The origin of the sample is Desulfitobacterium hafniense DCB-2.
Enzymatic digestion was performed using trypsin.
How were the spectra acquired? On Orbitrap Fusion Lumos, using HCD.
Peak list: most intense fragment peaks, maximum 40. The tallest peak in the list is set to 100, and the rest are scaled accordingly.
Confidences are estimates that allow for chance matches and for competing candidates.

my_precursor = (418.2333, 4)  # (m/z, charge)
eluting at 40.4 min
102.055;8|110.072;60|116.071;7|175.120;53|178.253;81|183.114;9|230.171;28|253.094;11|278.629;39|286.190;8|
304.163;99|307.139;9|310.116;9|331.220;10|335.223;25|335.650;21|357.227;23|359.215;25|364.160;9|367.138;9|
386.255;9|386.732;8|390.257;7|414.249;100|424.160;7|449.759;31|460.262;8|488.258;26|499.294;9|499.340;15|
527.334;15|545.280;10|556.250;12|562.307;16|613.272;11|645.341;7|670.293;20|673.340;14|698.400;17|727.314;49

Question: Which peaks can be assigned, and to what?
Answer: y1 +R at 175.120, y3(2+) +HK(+229.16) at 335.223, y5(2+) +ND at 449.759, y6(2+) +V at 499.294, b1 +(+229.16)-E at 359.215, b2 +E at 488.258, b3 +G at 545.280, b4 +Q at 673.340, a1 at 331.220, a2 at 460.262, a4 at 645.341, int(NDH) at 367.138, E immonium at 102.055, H immonium at 110.072, tag ion at 230.171

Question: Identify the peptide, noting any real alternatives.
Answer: (+229.16)-EEGQVNDHK(+229.16)R, probability 99%
Apparently also in the isolation window: (+229.16)-GAGLGGGHDER [z=3] - y2 at 304.163, y4 at 556.250, y5 at 613.272, y6 at 670.293, y7 at 727.314